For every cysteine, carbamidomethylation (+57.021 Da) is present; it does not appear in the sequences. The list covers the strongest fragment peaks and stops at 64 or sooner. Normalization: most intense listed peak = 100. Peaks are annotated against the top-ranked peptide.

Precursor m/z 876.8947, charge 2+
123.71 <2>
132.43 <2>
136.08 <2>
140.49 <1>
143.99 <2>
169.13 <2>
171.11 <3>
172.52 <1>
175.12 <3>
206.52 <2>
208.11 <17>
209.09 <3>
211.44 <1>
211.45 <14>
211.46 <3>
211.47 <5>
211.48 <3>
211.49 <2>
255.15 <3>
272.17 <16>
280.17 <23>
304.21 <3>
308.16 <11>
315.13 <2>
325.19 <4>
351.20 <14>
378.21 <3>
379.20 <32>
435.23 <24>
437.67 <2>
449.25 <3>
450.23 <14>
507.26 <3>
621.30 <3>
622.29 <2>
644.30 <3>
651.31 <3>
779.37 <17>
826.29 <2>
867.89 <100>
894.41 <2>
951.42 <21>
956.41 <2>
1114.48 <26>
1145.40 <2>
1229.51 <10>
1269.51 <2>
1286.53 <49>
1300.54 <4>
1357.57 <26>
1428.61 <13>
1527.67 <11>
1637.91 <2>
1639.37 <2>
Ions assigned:
parent-H2O++	867.89
y11+	1286.53
b4-NH3+	379.20
y12+	1357.57
y9+	1114.48
y3+	435.23
y8+	951.42
y6+	779.37
b2-H2O+	208.11
y2+	272.17
b5-NH3+	450.23
y13+	1428.61
y14+	1527.67
b3-NH3+	308.16
y10+	1229.51
b13-H2O+	1300.54
b3+	325.19
y1+	175.12
b2-NH3+	209.09
y5+	651.31
b7-H2O+	621.30
b4-H2O+	378.21
y2-NH3+	255.15
b5-H2O+	449.25
int VA	171.11
b6-NH3+	507.26
int AAGD	315.13
b7-NH3+	622.29
y11-NH3+	1269.51
b10-H2O+	956.41
imm. Y	136.08
Leading candidate: QPVAAGDYGDQTDYPR 99%
Calculated mass: 1751.7751 Da
Mass error: -0.1 ppm
Intensity explained: 82%
Cleavages seen: 12 of 15
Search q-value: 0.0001
Protein match: Slr1512 protein (slr1512, P73953)
Residues: 178-193
Order taken from the database: Q1-P2, G9-D10, T12-D13

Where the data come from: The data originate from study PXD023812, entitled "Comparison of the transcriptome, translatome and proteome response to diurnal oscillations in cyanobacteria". The sample was prepared from Synechocystis sp. PCC 6803 substr. GT-I. The sample: strain: PCC 6803 substrain GT-I; material: cells; medium: BG-11; setting: turbidostat photobioreactor, artificial day-night light regime, 7% CO2. Cleavage enzyme: trypsin. The peptide ions were fragmented by HCD; the mass spectrometer was Q Exactive HF.